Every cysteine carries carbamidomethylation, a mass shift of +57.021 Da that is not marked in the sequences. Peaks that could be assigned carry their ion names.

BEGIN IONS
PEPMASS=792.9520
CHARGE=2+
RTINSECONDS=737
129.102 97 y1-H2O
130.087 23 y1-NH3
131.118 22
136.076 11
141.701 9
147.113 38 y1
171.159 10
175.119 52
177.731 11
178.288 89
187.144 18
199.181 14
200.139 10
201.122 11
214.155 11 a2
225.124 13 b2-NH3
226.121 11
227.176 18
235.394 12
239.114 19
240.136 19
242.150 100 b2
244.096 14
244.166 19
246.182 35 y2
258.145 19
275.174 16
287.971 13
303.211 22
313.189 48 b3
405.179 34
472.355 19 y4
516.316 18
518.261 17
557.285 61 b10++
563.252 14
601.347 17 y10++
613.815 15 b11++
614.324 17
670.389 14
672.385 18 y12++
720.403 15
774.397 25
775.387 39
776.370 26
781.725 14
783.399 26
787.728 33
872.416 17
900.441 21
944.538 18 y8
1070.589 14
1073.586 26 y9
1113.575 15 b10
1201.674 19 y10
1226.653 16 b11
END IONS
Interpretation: LQAAKEQTQDLIVK
Confidence in the match: near certain
Molecular formula: C69H121N19O23
Calculated monoisotopic mass: 1583.8883 Da
Precursor mass error: +0.7 ppm
Bonds covered: 9 of 13
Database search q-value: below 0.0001
Protein: Conserved oligomeric Golgi complex subunit 6 (Cog6, Q8R3I3)
Residues: 122-135
Protein's organism: Mus musculus
Observed mass: 1583.889 Da

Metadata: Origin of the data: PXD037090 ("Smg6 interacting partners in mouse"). Sample: Mus musculus. Experimental condition: material: chromatoid body from testis; genotype: Smg6 germ-cell conditional knockout (Ngn3-Cre); extract: DDX4 immunoprecipitation (chromatoid body isolation). Cleaved with trypsin. Instrument and fragmentation method: LTQ Orbitrap Elite, HCD.